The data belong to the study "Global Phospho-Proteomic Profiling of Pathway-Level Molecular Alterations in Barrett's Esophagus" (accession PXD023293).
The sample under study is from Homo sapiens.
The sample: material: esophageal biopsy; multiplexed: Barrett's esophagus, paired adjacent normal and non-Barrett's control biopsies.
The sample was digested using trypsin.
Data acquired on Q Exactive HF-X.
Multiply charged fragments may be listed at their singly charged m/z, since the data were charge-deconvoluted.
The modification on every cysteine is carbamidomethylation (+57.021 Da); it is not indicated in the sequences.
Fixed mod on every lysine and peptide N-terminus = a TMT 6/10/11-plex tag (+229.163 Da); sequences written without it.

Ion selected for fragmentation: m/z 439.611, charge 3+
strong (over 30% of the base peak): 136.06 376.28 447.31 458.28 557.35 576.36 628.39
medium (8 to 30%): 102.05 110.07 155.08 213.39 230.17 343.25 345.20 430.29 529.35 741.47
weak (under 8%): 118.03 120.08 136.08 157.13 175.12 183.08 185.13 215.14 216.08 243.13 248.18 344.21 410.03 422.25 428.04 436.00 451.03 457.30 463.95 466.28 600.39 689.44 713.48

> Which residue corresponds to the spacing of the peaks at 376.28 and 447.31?
Taking the difference yields 71.03, in agreement with alanine (A), residue mass 71.04.

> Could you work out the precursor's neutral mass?
Applying (m/z − 1.00728) × 3 yields 1315.811 Da.

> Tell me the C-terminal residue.
Residue: lysine (K).

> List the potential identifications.
  DLVAIEAK 0.99

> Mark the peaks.
imm(E) 102.05; internal AI-CO 157.13; internal AI 185.13; internal IE-CO 215.14; tag ion 230.17; internal IE 243.13; b(1) 345.20; y(1) 376.28; a(2) 430.29; y(2) 447.31; b(2) 458.28; a(3) 529.35; b(3) 557.35; y(3) 576.36; a(4) 600.39; b(4) 628.39; y(4) 689.44; a(5) 713.48; b(5) 741.47